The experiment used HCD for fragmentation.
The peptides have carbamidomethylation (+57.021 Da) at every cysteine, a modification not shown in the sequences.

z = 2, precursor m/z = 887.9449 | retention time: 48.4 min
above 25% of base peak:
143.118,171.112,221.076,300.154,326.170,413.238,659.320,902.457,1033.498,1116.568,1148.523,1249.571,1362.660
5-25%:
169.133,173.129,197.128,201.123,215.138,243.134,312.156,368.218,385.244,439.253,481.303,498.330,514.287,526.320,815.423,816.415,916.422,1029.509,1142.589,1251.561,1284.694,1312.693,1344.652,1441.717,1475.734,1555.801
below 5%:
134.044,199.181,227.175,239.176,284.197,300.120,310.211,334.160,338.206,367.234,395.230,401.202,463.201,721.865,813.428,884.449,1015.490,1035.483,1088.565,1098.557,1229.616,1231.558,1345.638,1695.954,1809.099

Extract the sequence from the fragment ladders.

Neutral precursor mass: 1773.875 Da, from m/z 887.9449 at charge 2+.

In the y series, reading runs from the C-terminus and begins at water plus a proton (19.018):
y1 134.044: +115.026 = D
y2 221.076: +87.032 = S
y3 334.160: +113.084 = L/I
y4 463.201: +129.041 = E
y6 659.320: +196.119 = a gap that could be P + V
y7 815.423: +156.103 = R
y8 902.457: +87.034 = S
y9 1033.498: +131.041 = M
y10 1148.523: +115.025 = D
y11 1249.571: +101.048 = T
y12 1362.660: +113.089 = L/I
y13 1475.734: +113.074 = L/I
Subtract the last y ion from the whole peptide (MH+): 299.15 = a gap that could be L/I + W

b ions: N-terminus first, starting mass one proton (1.007):
b2 171.112: +170.105 = a gap that could be A + V, or G + L/I
b3 300.154: +129.042 = E
b4 413.238: +113.084 = L/I
b5 526.320: +113.082 = L/I
b(n) 1116.568: +590.248 = an unread stretch
b(n) 1312.693: +196.125 = a gap that could be P + V
b(n) 1441.717: +129.024 = E
Remaining mass between the last b ion and MH+ - H2O: 315.15 = an unread stretch

What the steps support is <gap 170.105>ELLTDMSR<gap 196.125>ELSD; they leave the rest open. Read L as L or I.

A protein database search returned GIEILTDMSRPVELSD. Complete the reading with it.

170.105 = GI (calculated 170.106)
196.125 = PV (calculated 196.121)
Whole peptide: calculated 1773.882 Da, measured 1773.875.

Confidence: 0.99
Fragment annotation:
* 134.04 = y1+
* 221.08 = y2+
* 334.16 = y3+
* 463.20 = y4+
* 659.32 = y6+
* 815.42 = y7+
* 902.46 = y8+
* 1033.50 = y9+
* 1148.52 = y10+
* 1249.57 = y11+
* 1362.66 = y12+
* 1475.73 = y13+
* 171.11 = b2+
* 300.15 = b3+
* 413.24 = b4+
* 526.32 = b5+
* 1116.57 = b10+
* 1312.69 = b12+
* 1441.72 = b13+
* 884.45 = y8-H2O+
* 1015.49 = y9-H2O+
* 1231.56 = y11-H2O+
* 1344.65 = y12-H2O+
* 1345.64 = y12-NH3+
* 395.23 = b4-H2O+
* 1098.56 = b10-H2O+
* 143.12 = a2+
* 385.24 = a4+
* 498.33 = a5+
* 1284.69 = a12+
* 169.13 = int. PV-CO
* 173.13 = int. LS-CO
* 197.13 = int. PV
* 199.18 = int. IL-CO
* 201.12 = int. LS
* 215.14 = int. LT
* 227.18 = int. IL
* 243.13 = int. IE
* 326.17 = int. PVE
* 439.25 = int. PVEL